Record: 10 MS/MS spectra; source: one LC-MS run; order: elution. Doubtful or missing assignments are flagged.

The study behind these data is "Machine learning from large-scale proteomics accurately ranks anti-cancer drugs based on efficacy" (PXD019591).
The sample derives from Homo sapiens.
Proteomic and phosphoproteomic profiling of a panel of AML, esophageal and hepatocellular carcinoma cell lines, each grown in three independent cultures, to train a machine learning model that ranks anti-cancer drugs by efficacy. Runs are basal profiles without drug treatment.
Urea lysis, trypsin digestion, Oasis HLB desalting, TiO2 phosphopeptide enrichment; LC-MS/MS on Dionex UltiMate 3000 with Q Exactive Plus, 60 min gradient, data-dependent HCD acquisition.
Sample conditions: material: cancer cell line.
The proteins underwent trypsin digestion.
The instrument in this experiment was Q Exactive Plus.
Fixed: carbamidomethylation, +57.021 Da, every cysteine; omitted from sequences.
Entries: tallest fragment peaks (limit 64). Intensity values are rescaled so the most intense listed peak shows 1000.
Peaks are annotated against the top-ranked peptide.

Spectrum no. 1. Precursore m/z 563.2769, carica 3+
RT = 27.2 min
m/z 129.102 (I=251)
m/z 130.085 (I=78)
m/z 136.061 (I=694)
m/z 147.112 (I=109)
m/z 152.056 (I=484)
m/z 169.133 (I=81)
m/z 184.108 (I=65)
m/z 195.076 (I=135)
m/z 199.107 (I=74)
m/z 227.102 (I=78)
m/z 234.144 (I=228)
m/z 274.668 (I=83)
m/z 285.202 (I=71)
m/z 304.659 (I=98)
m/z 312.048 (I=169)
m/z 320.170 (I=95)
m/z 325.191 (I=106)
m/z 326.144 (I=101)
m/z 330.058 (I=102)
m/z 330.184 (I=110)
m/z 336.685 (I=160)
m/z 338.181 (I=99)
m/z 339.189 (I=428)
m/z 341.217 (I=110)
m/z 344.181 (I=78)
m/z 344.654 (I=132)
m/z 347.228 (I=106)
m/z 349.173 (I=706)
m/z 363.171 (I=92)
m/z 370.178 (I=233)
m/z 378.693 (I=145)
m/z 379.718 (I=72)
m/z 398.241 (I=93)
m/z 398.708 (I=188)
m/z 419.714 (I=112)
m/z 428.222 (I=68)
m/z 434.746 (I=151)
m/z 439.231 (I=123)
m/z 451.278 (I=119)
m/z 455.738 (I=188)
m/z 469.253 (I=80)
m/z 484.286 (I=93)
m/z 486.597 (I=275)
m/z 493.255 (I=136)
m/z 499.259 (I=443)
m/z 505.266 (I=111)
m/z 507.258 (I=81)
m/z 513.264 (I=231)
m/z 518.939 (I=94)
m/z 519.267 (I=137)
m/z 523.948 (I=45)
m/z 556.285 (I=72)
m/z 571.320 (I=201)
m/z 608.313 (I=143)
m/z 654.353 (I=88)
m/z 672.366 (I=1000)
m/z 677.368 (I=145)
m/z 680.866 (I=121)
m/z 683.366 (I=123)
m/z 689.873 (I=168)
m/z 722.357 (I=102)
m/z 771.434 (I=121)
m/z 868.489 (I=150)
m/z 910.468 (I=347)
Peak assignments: [(129.102, "y1-H2O"), (130.085, "y1-NH3"), (147.112, "y1"), (184.108, "a2"), (195.076, "b2-NH3"), (234.144, "y2"), (320.170, "int(SHI-H2O)"), (326.144, "int(TSH)"), (336.685, "y6++"), (338.181, "int(SHI)"), (347.228, "y3"), (434.746, "y8++"), (439.231, "int(TSHI)"), (469.253, "b4"), (484.286, "y4"), (571.320, "y5"), (654.353, "y6-H2O"), (672.366, "y6"), (689.873, "y13-H3PO4++"), (722.357, "b7-H3PO4"), (771.434, "y7"), (868.489, "y8")]
Proposed peptide: NPTRPSS[Phospho]PVTSHISK 0.75 or NPTRPS[Phospho]SPVTSHISK 0.20
Taxon: Homo sapiens

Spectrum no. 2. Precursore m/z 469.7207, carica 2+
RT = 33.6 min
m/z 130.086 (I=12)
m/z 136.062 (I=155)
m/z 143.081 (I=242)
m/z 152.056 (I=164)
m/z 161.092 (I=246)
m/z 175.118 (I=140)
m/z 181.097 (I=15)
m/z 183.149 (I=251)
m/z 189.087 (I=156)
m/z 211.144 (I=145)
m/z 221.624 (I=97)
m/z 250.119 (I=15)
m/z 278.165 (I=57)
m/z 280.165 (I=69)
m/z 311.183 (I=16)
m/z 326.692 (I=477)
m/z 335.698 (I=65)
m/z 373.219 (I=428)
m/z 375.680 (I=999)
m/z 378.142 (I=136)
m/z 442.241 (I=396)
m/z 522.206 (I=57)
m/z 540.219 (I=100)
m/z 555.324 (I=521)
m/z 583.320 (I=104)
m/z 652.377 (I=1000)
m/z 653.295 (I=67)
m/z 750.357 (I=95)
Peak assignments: [(161.092, "a2"), (175.118, "y1"), (183.149, "int(PL-CO)"), (189.087, "b2"), (211.144, "int(PL)"), (221.624, "y4-H3PO4++"), (278.165, "y5-H3PO4++"), (326.692, "y6-H3PO4++"), (373.219, "y3"), (375.680, "y6++"), (378.142, "int(PLS[Phospho])"), (442.241, "y4-H3PO4"), (522.206, "y4-H2O"), (540.219, "y4"), (555.324, "y5-H3PO4"), (652.377, "y6-H3PO4"), (653.295, "y5"), (750.357, "y6")]
Proposed peptide: STPLS[Phospho]PTR 0.99
Matched intensity: 86%
Backbone bonds with an ion: 5 of 7
Taxon: Homo sapiens
Residues whose order the peaks leave open: S1-T2, P6-T7

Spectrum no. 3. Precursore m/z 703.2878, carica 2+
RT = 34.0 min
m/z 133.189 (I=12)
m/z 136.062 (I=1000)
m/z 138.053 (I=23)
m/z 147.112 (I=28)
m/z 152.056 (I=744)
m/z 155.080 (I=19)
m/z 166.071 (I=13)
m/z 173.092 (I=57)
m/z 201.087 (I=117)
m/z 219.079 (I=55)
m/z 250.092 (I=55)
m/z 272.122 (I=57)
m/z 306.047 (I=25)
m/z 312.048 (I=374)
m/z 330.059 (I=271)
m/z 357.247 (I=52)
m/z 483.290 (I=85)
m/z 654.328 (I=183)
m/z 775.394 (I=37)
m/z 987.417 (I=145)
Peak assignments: [(147.112, "y1"), (173.092, "a2"), (201.087, "b2"), (272.122, "b3"), (357.247, "y3"), (483.290, "y5-H3PO4"), (775.394, "y7-H3PO4"), (987.417, "y8")]
Proposed peptide: AEAM[Oxidation]NYEGS[Phospho]PIK 0.85 or something unlisted 0.15
Matched intensity: 17%
Backbone bonds with an ion: 5 of 11
Taxon: Homo sapiens
Residues whose order the peaks leave open: A1-E2, N5-S9, P10-I11

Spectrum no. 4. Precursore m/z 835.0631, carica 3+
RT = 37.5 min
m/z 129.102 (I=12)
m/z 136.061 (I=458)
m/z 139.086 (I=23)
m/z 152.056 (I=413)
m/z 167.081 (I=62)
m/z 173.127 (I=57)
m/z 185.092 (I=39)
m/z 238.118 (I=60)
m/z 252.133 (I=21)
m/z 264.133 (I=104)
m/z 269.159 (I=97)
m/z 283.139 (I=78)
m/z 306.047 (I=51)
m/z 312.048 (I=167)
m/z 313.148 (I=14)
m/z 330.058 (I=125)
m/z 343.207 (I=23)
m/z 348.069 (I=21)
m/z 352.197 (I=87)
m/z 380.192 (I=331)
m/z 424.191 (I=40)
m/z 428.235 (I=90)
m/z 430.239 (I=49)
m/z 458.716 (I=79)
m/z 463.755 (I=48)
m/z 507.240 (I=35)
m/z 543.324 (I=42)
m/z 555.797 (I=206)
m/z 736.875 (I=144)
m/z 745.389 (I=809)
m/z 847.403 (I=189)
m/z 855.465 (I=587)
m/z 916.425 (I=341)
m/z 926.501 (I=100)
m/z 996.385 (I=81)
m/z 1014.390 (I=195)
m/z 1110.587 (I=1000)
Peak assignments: [(167.081, "b2-H3PO4"), (185.092, "int(PS)"), (252.133, "int(PPG)"), (264.133, "b3-H3PO4"), (283.139, "int(GQP)"), (313.148, "int(QPS)"), (343.207, "y3"), (380.192, "int(GQPP)"), (424.191, "int(QHTG)"), (428.235, "y8++"), (430.239, "y4"), (458.716, "b9-H3PO4++"), (463.755, "y9++"), (507.240, "b10-H3PO4++"), (543.324, "y5"), (555.797, "y11++"), (736.875, "y15-NH3++"), (745.389, "y15++"), (855.465, "y8"), (916.425, "b9-H3PO4"), (926.501, "y9"), (996.385, "b9-H2O"), (1110.587, "y11")]
Proposed peptide: S[Phospho]PPTQHTGQPPGQPSAPSQLSAPR 0.70 or SPPTQHT[Phospho]GQPPGQPSAPSQLSAPR 0.10 or SPPT[Phospho]QHTGQPPGQPSAPSQLSAPR 0.10
Taxon: Homo sapiens

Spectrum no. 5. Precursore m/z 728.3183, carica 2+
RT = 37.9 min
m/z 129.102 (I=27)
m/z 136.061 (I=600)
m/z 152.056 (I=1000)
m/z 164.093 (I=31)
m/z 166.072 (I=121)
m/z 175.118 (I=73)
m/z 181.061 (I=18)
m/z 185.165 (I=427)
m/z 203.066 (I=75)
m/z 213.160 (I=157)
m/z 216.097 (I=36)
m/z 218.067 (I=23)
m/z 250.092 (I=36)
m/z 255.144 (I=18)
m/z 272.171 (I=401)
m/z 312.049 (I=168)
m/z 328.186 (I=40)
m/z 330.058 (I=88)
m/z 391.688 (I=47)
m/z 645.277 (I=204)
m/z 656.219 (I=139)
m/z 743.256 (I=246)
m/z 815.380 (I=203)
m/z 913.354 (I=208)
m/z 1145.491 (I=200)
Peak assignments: [(175.118, "y1"), (185.165, "a2"), (203.066, "int(DS)"), (213.160, "b2"), (216.097, "int(SQ)"), (255.144, "y2-NH3"), (272.171, "y2"), (328.186, "b3"), (645.277, "y6-H3PO4"), (656.219, "y5"), (743.256, "y6"), (815.380, "y8-H3PO4"), (913.354, "y8"), (1145.491, "y11-H3PO4")]
Proposed peptide: LVDSQGLSGCS[Phospho]PR 0.99
Matched intensity: 53%
Backbone bonds with an ion: 7 of 12
Taxon: Homo sapiens
Residues whose order the peaks leave open: L1-V2, S4-Q5, G6-L7, G9-S11

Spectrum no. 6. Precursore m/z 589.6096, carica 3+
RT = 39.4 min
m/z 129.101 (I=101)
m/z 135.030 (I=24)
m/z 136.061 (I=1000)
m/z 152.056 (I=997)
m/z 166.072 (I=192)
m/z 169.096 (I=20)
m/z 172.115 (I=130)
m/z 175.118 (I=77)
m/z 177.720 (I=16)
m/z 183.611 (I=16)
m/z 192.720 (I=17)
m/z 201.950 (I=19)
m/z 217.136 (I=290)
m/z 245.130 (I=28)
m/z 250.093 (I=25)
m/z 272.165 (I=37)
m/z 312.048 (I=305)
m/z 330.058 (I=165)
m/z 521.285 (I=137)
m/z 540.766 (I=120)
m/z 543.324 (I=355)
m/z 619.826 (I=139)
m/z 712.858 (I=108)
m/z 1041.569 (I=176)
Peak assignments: [(175.118, "y1"), (217.136, "a2"), (245.130, "b2"), (272.165, "y5++"), (521.285, "y10++"), (543.324, "y5"), (619.826, "y12-H3PO4++"), (712.858, "y14-H3PO4++"), (1041.569, "y10")]
Proposed peptide: MLGET[Phospho]NPADSKPGTIR 0.90
Matched intensity: 30%
Backbone bonds with an ion: 4 of 15
Residues whose order the peaks leave open: M1-L2, G3-N6, P7-K11, P12-I15

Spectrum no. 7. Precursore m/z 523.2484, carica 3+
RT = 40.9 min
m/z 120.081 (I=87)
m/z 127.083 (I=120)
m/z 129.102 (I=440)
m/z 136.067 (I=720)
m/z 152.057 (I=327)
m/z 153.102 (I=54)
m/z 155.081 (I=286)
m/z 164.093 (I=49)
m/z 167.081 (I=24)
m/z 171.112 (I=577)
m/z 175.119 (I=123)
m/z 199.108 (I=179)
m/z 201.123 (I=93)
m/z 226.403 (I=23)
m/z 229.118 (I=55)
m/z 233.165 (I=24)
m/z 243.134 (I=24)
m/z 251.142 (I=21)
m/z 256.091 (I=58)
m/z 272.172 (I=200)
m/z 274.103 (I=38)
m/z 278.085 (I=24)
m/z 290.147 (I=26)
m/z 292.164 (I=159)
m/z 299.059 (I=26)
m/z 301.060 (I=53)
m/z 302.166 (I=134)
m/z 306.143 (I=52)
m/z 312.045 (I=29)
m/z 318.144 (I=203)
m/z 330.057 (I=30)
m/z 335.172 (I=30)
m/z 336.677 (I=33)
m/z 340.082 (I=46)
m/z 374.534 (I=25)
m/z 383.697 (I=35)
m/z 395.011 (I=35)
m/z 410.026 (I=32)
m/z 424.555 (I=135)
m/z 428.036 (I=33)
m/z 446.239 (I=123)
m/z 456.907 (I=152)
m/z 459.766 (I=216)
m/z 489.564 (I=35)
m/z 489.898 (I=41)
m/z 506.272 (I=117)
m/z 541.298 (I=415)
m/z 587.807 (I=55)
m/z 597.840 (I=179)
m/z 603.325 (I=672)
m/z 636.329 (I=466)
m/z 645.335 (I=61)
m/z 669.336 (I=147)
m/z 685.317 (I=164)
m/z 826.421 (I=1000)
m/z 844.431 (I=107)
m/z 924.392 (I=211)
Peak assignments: [(120.081, "F immonium"), (155.081, "int(PG)"), (171.112, "a2"), (175.119, "y1"), (199.108, "b2"), (292.164, "int(YK)"), (302.166, "y5++"), (318.144, "int(PGY)"), (335.172, "b4-H2O"), (336.677, "y6-H3PO4++"), (446.239, "int(PGYK)"), (489.564, "y13+++"), (489.898, "y13+++ M+1"), (506.272, "y4"), (587.807, "y11-H3PO4++"), (603.325, "y5"), (636.329, "y12-H3PO4++"), (685.317, "y12++"), (826.421, "y8-H3PO4"), (924.392, "y8")]
Proposed peptide: TPPGYKPGS[Phospho]PPSFR 0.99
Matched intensity: 53%
Backbone bonds with an ion: 6 of 13
Taxon: Homo sapiens
Residues whose order the peaks leave open: P3-K6, P7-S9, P11-F13

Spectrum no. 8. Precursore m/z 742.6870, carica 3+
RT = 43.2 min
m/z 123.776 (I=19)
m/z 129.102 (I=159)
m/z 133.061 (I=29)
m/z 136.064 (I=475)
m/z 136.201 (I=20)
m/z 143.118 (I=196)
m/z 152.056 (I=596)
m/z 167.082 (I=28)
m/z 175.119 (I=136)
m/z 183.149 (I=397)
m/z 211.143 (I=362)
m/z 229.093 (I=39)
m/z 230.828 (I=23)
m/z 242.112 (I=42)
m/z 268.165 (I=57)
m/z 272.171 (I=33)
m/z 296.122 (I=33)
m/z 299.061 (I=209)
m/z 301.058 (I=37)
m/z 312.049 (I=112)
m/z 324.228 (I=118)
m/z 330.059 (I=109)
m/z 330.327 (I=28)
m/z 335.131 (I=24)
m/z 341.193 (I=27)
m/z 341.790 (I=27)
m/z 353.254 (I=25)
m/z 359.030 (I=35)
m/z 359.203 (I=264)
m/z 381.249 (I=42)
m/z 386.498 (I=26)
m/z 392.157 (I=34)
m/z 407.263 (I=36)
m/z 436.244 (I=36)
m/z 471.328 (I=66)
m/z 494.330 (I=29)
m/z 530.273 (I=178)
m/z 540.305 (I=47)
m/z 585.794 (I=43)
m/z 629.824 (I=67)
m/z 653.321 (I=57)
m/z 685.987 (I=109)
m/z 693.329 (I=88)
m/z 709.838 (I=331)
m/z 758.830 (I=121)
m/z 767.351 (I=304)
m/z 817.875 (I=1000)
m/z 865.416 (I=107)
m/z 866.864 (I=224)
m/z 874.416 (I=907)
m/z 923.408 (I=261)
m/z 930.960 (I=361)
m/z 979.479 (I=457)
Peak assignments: [(143.118, "a2"), (175.119, "y1"), (183.149, "int(LP-CO)"), (211.143, "int(LP)"), (268.165, "b3"), (324.228, "int(LPL)"), (341.193, "y3-H2O"), (353.254, "a4"), (359.203, "y3"), (381.249, "b4"), (494.330, "b5"), (530.273, "y10-H3PO4++"), (540.305, "int(PLLTD)"), (629.824, "y12-H3PO4++"), (685.987, "y18+++"), (709.838, "y13-H3PO4++"), (758.830, "y13++"), (767.351, "y14-H3PO4++"), (817.875, "y15-H3PO4++"), (866.864, "y15++"), (874.416, "y16-H3PO4++"), (923.408, "y16++"), (930.960, "y17-H3PO4++"), (979.479, "y18-H3PO4++")]
Proposed peptide: GLPLLTDCAQPSRPHGS[Phospho]PSR 0.85 or GLPLLTDCAQPS[Phospho]RPHGSPSR 0.10
Matched intensity: 70%
Backbone bonds with an ion: 7 of 19
Taxon: Homo sapiens
Residues whose order the peaks leave open: G1-L2, T6-D7, C8-S17, P18-S19

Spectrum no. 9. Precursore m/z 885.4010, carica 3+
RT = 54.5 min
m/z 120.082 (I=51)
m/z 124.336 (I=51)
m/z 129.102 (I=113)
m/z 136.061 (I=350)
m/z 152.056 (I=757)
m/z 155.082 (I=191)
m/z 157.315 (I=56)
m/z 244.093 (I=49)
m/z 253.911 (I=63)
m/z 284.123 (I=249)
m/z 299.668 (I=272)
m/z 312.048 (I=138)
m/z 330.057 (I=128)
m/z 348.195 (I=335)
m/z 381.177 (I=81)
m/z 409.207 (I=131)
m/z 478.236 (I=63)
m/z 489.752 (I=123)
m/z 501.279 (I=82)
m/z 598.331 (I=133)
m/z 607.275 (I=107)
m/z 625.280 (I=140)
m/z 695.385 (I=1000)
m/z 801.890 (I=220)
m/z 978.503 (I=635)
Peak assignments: [(155.082, "int(PG)"), (284.123, "int(EPG)"), (299.668, "y6++"), (348.195, "y7++"), (381.177, "int(PGEP)"), (409.207, "int(PPVD)"), (489.752, "y10++"), (501.279, "y5"), (598.331, "y6"), (625.280, "int(PPVDSE)"), (695.385, "y7"), (801.890, "y16++"), (978.503, "y10")]
Proposed peptide: S[Phospho]LLDTSEPEPPVDSEPGEPPPASAR 0.30 or SLLDTS[Phospho]EPEPPVDSEPGEPPPASAR 0.20 or SLLDT[Phospho]SEPEPPVDSEPGEPPPASAR 0.10 or something unlisted 0.40

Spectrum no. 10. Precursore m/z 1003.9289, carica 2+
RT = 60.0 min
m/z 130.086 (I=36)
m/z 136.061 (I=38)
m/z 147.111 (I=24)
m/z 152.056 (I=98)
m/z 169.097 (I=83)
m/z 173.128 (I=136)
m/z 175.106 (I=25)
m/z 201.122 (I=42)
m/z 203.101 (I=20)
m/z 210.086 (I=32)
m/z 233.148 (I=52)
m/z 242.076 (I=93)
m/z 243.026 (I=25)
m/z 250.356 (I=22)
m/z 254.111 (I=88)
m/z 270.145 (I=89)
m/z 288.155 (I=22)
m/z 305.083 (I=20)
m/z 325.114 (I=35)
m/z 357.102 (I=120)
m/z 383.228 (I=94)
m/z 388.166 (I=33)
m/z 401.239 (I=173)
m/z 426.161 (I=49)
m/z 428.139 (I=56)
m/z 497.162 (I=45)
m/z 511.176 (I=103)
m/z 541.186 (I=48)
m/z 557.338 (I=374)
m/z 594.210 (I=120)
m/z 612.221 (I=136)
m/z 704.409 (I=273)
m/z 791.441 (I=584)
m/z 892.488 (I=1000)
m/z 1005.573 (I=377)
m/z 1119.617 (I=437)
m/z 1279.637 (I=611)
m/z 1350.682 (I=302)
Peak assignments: [(169.097, "int(PA)"), (175.106, "a2"), (203.101, "b2"), (233.148, "y2"), (270.145, "int(PAT)"), (383.228, "y4-H2O"), (388.166, "int(CNL)"), (401.239, "y4"), (557.338, "y5"), (704.409, "y6"), (791.441, "y7"), (892.488, "y8"), (1005.573, "y9"), (1119.617, "y10"), (1279.637, "y11"), (1350.682, "y12")]
Proposed peptide: TTS[Phospho]GDDACNLTSFRPATL 0.90 or TT[Phospho]SGDDACNLTSFRPATL 0.05
Matched intensity: 77%
Backbone bonds with an ion: 11 of 17
Taxon: Homo sapiens
Residues whose order the peaks leave open: S3-D6, P15-A16, T17-L18